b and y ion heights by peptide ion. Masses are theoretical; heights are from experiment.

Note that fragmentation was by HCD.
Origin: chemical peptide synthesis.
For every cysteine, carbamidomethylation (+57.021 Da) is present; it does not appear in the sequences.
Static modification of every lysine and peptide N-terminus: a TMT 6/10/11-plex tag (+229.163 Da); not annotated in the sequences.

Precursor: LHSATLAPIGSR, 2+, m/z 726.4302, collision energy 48
175.119 : 62 y1; 319.172 : 15 y3; 343.254 : 100 b1; 480.313 : 43 b2; 529.309 : 42 y5; 567.345 : 29 b3; 600.346 : 11 y6; 638.382 : 24 b4; 713.430 : 13 y7; 739.430 : 41 b5;
852.514 : 10 b6; 885.515 : 15 y9; 923.551 : 10 b7; 972.547 : 26 y10; 1109.606 : 11 y11

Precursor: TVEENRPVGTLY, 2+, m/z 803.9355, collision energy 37
182.081 : 19 y1; 295.165 : 21 y2; 331.218 : 88 b1; 430.286 : 55 b2; 479.761 : 38 b6^2; 528.288 : 10 b7^2; 559.329 : 100 b3; 577.822 : 5 b8^2; 606.333 : 12 b9^2; 649.356 : 40 y6;
656.857 : 31 b10^2; 688.371 : 86 b4; 713.399 : 36 b11^2; 802.414 : 52 b5; 805.457 : 14 y7; 919.500 : 98 y8; 958.516 : 10 b6; 1048.542 : 55 y9; 1177.585 : 67 y10; 1276.653 : 64 y11

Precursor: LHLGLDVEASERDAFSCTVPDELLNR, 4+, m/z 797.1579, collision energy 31
175.119 : 2 y1; 240.660 : 1 b2^2; 289.162 : 2 y2; 297.202 : 2 b3^2; 325.713 : 7 b4^2; 343.254 : 2 b1; 382.255 : 3 b5^2; 402.246 : 3 y3; 428.730 : 33 y7^2; 439.768 : 31 b6^2;
478.264 : 2 y8^2; 480.313 : 8 b2; 489.303 : 10 b7^2; 515.330 : 4 y4; 553.824 : 14 b8^2; 555.632 : 1 b13^3; 579.311 : 6 b14^3; 589.343 : 7 b9^2; 593.397 : 3 b3; 628.334 : 5 b15^3;
632.859 : 1 b10^2; 644.373 : 13 y5; 650.419 : 2 b4; 657.344 : 9 b16^3; 759.400 : 8 y6; 763.503 : 1 b5; 775.430 : 1 b12^2; 832.944 : 4 b13^2; 856.452 : 100 y7; 868.462 : 12 b14^2;
878.530 : 4 b6; 941.997 : 14 b15^2; 955.521 : 4 y8; 985.513 : 9 b16^2; 1004.973 : 3 y17^2; 1040.492 : 4 y18^2; 1056.568 : 4 y9; 1065.528 : 5 b17^2; 1105.013 : 6 y19^2; 1116.052 : 12 b18^2;
1154.547 : 2 y20^2; 1165.586 : 9 b19^2; 1212.061 : 2 y21^2

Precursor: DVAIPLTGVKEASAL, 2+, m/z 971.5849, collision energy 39
345.197 : 64 b1; 444.266 : 54 b2; 515.303 : 100 b3; 628.387 : 27 b4; 725.440 : 1 b5; 726.963 : 1 b10^2; 791.484 : 2 b11^2; 838.524 : 1 b6; 847.509 : 5 y6; 1003.599 : 2 y8;
1104.646 : 3 y9; 1314.783 : 8 y11

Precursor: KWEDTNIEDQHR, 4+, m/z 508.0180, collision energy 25
156.593 : 1 y2^2; 175.119 : 5 y1; 220.622 : 4 y3^2; 278.135 : 6 y4^2; 294.218 : 1 b1^2; 312.178 : 5 y2; 342.657 : 6 y5^2; 387.257 : 2 b2^2; 399.199 : 8 y6^2; 440.236 : 8 y3;
451.779 : 5 b3^2; 456.220 : 1 y7^2; 506.744 : 2 y8^2; 509.292 : 17 b4^2; 555.263 : 32 y4; 559.816 : 21 b5^2; 616.837 : 100 b6^2; 618.984 : 2 b11^3; 673.379 : 25 b7^2; 684.306 : 34 y5;
737.901 : 5 b8^2; 795.414 : 7 b9^2; 797.390 : 5 y6; 859.443 : 2 b10^2

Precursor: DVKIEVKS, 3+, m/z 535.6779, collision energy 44
345.197 : 100 b1; 401.265 : 29 b3^2; 444.266 : 22 b2; 457.807 : 12 b4^2; 463.308 : 26 y2; 522.329 : 50 b5^2; 562.376 : 22 y3; 571.863 : 9 b6^2; 581.384 : 8 y6^2; 630.918 : 16 y7^2;
691.419 : 20 y4; 801.523 : 5 b3; 804.503 : 11 y5; 914.608 : 2 b4; 1043.650 : 5 b5; 1142.719 : 2 b6; 1161.761 : 1 y6

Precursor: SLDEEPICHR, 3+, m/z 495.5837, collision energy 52
175.119 : 45 y1; 312.178 : 12 y2; 317.202 : 49 b1; 430.286 : 24 b2; 472.209 : 22 y3; 545.313 : 100 b3; 585.293 : 13 y4; 674.356 : 15 b4; 682.345 : 10 y5; 803.398 : 2 b5